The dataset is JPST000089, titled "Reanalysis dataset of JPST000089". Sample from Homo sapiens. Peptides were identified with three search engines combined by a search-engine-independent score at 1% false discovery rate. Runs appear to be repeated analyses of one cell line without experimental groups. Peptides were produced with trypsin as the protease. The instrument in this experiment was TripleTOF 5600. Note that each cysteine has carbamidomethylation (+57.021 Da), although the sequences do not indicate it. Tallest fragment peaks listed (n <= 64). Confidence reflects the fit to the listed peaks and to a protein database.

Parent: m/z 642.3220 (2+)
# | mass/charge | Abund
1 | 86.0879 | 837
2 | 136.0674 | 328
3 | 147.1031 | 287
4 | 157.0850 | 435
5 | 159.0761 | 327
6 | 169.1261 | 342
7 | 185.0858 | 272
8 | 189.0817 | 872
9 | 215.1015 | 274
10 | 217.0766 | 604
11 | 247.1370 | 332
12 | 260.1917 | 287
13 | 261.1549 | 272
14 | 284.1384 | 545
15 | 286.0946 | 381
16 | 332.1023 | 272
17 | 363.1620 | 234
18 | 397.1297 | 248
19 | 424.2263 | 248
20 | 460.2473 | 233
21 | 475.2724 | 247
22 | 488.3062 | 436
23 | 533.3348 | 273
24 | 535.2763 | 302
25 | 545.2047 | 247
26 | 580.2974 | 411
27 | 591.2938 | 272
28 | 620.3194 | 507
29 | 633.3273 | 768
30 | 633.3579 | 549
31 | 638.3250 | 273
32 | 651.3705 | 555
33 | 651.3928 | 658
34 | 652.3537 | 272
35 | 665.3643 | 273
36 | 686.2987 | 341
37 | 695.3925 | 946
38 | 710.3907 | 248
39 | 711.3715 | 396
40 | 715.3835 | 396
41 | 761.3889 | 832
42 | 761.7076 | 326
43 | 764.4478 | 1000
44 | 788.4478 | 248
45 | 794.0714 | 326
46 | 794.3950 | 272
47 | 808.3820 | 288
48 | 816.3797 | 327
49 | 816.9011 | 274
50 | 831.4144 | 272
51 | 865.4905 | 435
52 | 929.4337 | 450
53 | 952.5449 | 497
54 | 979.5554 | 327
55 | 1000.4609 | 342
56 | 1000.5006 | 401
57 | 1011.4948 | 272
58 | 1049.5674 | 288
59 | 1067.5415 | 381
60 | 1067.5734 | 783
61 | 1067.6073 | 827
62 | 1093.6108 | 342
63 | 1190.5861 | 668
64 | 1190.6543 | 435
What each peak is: 260.19 y2 +LK, 488.31 y4 +DL, 651.37 y5 +Y, 764.45 y6 +I, 865.49 y7 +T, 952.54 y8 +S, 1067.57 y9 +D, 217.08 b2 +SE, 332.10 b3 +D, 633.36 y5-H2O, 1049.57 y9-H2O, 633.33 precursor-H2O++
Best hit: SEDSTIYDLLK
Reliability: 99%
Next best: none close
Elemental formula: C56H90N12O22; Mass error: +0.1 ppm; Backbone bonds with an ion: 7 of 10; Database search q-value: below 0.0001; Observed mass: 1282.629 Da; Order not shown by the fragments: S1-E2, D8-L9, L10-K11